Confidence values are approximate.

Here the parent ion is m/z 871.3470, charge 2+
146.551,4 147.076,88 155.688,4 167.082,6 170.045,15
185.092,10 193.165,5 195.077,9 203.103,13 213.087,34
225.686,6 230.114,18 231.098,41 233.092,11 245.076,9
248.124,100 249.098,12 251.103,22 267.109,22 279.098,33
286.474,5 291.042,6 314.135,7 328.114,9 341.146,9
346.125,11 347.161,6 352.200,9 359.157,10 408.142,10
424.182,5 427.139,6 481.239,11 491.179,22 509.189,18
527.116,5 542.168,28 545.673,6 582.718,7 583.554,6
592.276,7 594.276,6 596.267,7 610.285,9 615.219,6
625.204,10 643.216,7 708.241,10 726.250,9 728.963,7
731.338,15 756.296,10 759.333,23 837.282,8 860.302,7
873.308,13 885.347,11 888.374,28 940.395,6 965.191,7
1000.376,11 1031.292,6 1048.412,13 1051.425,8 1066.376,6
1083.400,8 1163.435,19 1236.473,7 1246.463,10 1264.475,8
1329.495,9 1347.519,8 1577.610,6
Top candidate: YDETIHEC[Carbamidomethyl]DTTETQ
Match probability: 99%
Formula: C70H104N18O32S | Monoisotopic mass: 1740.6785 Da | Error: +0.6 ppm | Matched intensity: 64% | Bonds covered: 10 of 13 | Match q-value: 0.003 | Source protein: Sodium/potassium-transporting ATPase subunit alpha (eat-6, Q27461) | Position in protein: 371-384 | Precursor neutral mass: 1740.679 Da | Specificity: one end was not made by the enzyme | Stretches of unproven order: Y1-D2, I5-H6, T11-E12
Explained peaks:
147.08	y1
185.09	int TT-H2O
203.10	int TT
230.11	y2-H2O
231.10	y2-NH3
245.08	int DE
248.12	y2
249.10	int HE-H2O
251.10	a2
267.11	int HE
279.10	b2
328.11	int DET-H2O
346.13	int DET
352.20	int TIH
359.16	y3-H2O
408.14	b3
427.14	int HEC[Carbamidomethyl]
481.24	int ETIH
491.18	b4-H2O
509.19	b4
542.17	int HEC[Carbamidomethyl]D
731.34	a6
759.33	b6
888.37	b7
1048.41	b8
1163.44	b9
1246.46	b10-H2O
1264.48	b10
1347.52	b11-H2O
1577.61	b13-H2O

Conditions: This one is from Caenorhabditis elegans. Sample details: strain: syp-4::ha(ie29); gfp::cosa-1(meIs8); genotype: HA-tagged SYP-4, GFP-tagged COSA-1; material: meiotic nuclei from germline; time: young adult (48 hours after L1); medium: peptone-enriched nematode growth medium with E. coli OP50; treatment: bait: anti-HA antibody (SYP-4::HA); extract: anti-HA immunoprecipitation, in-gel digestion. The proteins underwent chymotrypsin digestion.